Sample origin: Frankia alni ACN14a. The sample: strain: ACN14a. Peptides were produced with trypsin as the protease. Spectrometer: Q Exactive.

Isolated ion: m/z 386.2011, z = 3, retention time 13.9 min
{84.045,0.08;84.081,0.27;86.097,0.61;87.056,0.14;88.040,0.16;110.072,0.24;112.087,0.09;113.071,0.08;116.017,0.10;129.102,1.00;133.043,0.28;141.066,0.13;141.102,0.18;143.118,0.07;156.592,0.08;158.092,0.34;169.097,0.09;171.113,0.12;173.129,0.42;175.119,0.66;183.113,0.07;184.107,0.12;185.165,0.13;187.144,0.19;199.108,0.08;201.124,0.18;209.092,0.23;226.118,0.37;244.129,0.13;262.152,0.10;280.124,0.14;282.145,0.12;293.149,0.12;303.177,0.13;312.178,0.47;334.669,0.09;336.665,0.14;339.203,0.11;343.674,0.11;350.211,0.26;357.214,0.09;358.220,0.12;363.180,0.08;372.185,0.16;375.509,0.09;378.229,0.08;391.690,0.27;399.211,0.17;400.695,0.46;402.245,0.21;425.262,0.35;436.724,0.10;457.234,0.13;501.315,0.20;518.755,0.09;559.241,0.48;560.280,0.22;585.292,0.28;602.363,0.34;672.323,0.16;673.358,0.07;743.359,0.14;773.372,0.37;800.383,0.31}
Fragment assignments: 84.081 = imm K-NH3, 86.097 = imm L/I, 88.040 = a1+, 110.072 = imm H, 112.087 = imm R-NH3, 133.043 = imm C(cam), 143.118 = internal LG-CO, 156.592 = y2++, 158.092 = y1-NH3+, 171.113 = internal LG, 175.119 = y1+, 199.108 = b4-NH3++, 226.118 = b2-H2O+, 244.129 = b2+, 293.149 = y4++, 312.178 = y2+, 334.669 = y5-H2O++, 339.203 = b3-H2O+, 343.674 = y5++, 357.214 = b3+, 363.180 = y6-H2O++, 372.185 = y6++, 391.690 = y7-H2O++, 400.695 = y7++, 425.262 = y3+, 457.234 = y8++, 585.292 = y4+, 743.359 = y6+, 800.383 = y7+
Potential peptides:
1. DKLGGTC[+57.0215]LHR - secure
Modifications: carbamidomethylation on C7
Molecular formula: C47H81N17O15S
Calculated monoisotopic mass: 1155.5819 Da
Precursor mass error: -0.4 ppm
Bond coverage: 8 of 9
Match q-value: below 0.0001
Probable second peptide in the scan: NATVTIC[+57.0215]HSR (3+), giving 262.152 = y2+, 399.211 = y3+, 559.241 = y4+, 672.323 = y5+, 773.372 = y6+